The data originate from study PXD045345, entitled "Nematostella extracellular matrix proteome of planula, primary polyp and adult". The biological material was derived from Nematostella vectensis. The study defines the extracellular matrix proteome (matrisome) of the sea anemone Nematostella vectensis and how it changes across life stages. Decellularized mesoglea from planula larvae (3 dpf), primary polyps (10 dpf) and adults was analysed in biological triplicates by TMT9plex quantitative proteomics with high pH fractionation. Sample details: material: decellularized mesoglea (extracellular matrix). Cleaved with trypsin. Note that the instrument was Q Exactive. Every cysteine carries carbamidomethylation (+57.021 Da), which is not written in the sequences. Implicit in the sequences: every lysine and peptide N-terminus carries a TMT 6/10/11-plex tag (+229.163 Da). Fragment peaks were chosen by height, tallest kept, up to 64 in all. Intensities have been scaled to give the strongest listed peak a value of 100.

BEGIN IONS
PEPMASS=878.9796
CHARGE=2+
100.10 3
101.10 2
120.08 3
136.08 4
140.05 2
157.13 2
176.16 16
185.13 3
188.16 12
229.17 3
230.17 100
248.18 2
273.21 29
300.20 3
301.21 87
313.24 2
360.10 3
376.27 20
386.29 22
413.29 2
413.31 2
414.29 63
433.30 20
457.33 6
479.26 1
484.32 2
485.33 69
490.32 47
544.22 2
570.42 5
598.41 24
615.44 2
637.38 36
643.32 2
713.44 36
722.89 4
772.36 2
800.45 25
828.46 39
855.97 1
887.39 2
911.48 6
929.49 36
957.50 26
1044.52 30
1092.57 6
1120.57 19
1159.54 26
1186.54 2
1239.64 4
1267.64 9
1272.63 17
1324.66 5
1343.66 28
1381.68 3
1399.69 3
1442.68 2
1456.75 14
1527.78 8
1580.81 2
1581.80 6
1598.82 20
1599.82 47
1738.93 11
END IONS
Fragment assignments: y1 (376.27), y2 (433.30), y3 (490.32), y4 (637.38), y5 (800.45), y6 (929.49), y7 (1044.52), y8 (1159.54), y9 (1272.63), y10 (1343.66), y11 (1456.75), b1 (301.21), b2 (414.29), b3 (485.33), b4 (598.41), b5 (713.44), b6 (828.46), b7 (957.50), b8 (1120.57), b9 (1267.64), b10 (1324.66), b11 (1381.68), y6-H2O (911.48), a1 (273.21), a2 (386.29), a3 (457.33), a4 (570.42), a8 (1092.57), a9 (1239.64), IA-CO internal (157.13), IA internal (185.13), DDE internal (360.10), Imm-F (120.08), Imm-Y (136.08), tag ion (230.17)
Top candidate: AIAIDDEYFGGK - 0.99
Mods: only the fixed ones
Calculated mass: 1755.9449 Da
Error: -0.1 ppm
From protein: HP domain-containing protein (NEMVEDRAFT_v1g203827, A7RY13)
Protein positions: 173-184
Observed mass: 1755.945 Da
Order not fixed by the main ion series: none